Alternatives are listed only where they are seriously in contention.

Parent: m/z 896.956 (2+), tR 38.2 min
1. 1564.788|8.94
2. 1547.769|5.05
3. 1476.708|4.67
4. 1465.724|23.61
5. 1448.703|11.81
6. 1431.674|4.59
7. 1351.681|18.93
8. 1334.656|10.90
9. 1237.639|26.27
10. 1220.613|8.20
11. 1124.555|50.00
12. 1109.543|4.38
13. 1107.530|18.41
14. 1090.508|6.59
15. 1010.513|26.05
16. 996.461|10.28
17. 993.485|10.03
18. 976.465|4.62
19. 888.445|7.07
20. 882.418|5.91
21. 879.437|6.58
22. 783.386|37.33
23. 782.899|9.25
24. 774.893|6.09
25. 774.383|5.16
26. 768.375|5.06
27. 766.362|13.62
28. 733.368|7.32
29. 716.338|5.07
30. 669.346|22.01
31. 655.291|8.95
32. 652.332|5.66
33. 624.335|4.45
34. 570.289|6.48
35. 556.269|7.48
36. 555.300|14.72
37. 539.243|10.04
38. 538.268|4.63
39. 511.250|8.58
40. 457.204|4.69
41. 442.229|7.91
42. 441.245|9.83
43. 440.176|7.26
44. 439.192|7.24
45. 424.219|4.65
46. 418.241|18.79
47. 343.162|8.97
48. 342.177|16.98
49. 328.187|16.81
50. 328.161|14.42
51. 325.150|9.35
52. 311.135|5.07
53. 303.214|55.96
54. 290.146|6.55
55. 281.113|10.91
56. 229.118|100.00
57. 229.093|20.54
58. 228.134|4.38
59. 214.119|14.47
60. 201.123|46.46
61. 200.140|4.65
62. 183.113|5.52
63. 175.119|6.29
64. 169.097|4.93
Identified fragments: [(303.214, "y2+"), (418.241, "y3+"), (555.300, "y4+"), (1237.639, "y10+"), (1351.681, "y11+"), (1465.724, "y12+"), (733.368, "y12++"), (1564.788, "y13+"), (782.899, "y13++"), (229.118, "b2+"), (328.187, "b3+"), (442.229, "b4+"), (556.269, "b5+"), (1334.656, "y11-NH3+"), (1448.703, "y12-NH3+"), (1547.769, "y13-NH3+"), (774.383, "y13-NH3++"), (424.219, "b4-H2O+"), (539.243, "b5-NH3+"), (652.332, "b6-NH3+"), (879.437, "b8-H2O+"), (201.123, "a2+"), (888.445, "precursor-NH3++"), (200.140, "internal-NL-CO"), (214.119, "internal-VN"), (228.134, "internal-NL"), (229.093, "internal-NN"), (325.150, "internal-EVN-H2O"), (328.161, "internal-VNN"), (342.177, "internal-NNL"), (343.162, "internal-EVN"), (441.245, "internal-VNNL"), (457.204, "internal-EVNN")]
Suggested sequence: VEVNNLNNLNNHDRK
Est. probability: 0.99
Molecular formula: C73H121N27O26 | Calculated monoisotopic mass: 1791.8976 Da | Matched intensity: 62% | Bonds covered: 7 of 14 | Observed mass: 1791.897 Da | Order not shown by the fragments: V1-E2, L6-N11, R14-K15

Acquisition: Biological source: Homo sapiens. Sample conditions: clinical group: histologically normal; time: fetal; material: brain; extract: basic reversed-phase peptide fractionation; method: basic reversed-phase fractionation, LTQ Orbitrap Elite; fraction: 14. Digestion enzyme: trypsin. Frag. method: HCD.